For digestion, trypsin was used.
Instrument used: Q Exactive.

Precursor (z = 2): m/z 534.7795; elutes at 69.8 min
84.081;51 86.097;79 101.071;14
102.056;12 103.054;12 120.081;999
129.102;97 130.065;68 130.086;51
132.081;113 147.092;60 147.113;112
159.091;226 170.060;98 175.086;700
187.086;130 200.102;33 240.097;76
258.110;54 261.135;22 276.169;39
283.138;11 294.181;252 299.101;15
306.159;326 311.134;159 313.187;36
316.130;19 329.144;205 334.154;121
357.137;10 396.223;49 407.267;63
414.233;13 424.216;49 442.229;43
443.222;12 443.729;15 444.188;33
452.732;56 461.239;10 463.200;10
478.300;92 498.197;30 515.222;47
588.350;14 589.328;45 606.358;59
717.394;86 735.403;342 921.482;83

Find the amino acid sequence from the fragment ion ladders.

From precursor m/z 534.7795 and charge 2+, the neutral mass comes to 1067.544 Da.

The y-ion series, read from the C-terminus, with a start of 19.018 (water plus a proton):
y1 147.113: +128.095 = K
y2 294.181: +147.068 = F
y3 407.267: +113.086 = L/I
y4 478.300: +71.033 = A
y5 606.358: +128.058 = Q
y6 735.403: +129.045 = E
y7 921.482: +186.079 = W
From the end of the y ladder to the whole peptide (MH+): 147.07 = F

The b ladder begins at 1.007 (a proton) and is read from the N-terminus:
b2 334.154: +333.147 = a mass that would fit F + W
b3 463.200: +129.046 = E

matched_peptide = FWEQAIFK; calculated_mass = 1067.544 Da. Telling L from I takes more than these masses.

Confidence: very strong
Explained peaks:
- 84.081: imm K-NH3
- 86.097: imm L/I
- 101.071: imm Q
- 102.056: imm E
- 120.081: imm F
- 129.102: y1-H2O
- 130.086: y1-NH3
- 147.113: y1
- 159.091: imm W
- 200.102: internal-QA
- 240.097: internal-EQ-H2O
- 258.110: internal-EQ
- 276.169: y2-H2O
- 294.181: y2
- 306.159: a2
- 311.134: internal-EQA-H2O
- 313.187: internal-QAI
- 316.130: internal-WE
- 329.144: internal-EQA
- 334.154: b2
- 407.267: y3
- 442.229: internal-EQAI
- 444.188: internal-WEQ
- 452.732: y7-NH3++
- 461.239: y7++
- 463.200: b3
- 478.300: y4
- 515.222: internal-WEQA
- 589.328: y5-NH3
- 606.358: y5
- 717.394: y6-H2O
- 735.403: y6
- 921.482: y7